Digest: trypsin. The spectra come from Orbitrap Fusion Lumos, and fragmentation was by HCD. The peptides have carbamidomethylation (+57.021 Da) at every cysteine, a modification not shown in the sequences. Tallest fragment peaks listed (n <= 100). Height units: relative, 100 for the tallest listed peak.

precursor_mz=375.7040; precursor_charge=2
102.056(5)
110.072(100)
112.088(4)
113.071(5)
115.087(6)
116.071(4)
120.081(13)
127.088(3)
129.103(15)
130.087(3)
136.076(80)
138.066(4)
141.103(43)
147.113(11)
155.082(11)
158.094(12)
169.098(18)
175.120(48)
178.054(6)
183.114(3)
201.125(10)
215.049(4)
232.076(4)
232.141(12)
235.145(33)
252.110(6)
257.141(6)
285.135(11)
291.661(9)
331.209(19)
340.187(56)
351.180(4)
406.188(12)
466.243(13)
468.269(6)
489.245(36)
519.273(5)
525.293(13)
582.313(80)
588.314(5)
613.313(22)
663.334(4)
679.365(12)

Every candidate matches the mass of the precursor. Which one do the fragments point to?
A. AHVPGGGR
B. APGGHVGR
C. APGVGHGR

APGGHVGR, choice B.

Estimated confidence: high, 99%
What each peak is: {"immonium H": 110.07, "immonium R-NH3": 112.09, "internal-PG-CO": 127.09, "a2": 141.10, "internal-PG": 155.08, "y1-NH3": 158.09, "b2": 169.10, "y1": 175.12, "y2": 232.14, "internal-GGH": 252.11, "y6^2": 291.66, "y3": 331.21, "y7^2": 340.19, "internal-GGHV": 351.18, "y4": 468.27, "b6": 519.27, "y5": 525.29, "y6": 582.31, "y7": 679.37}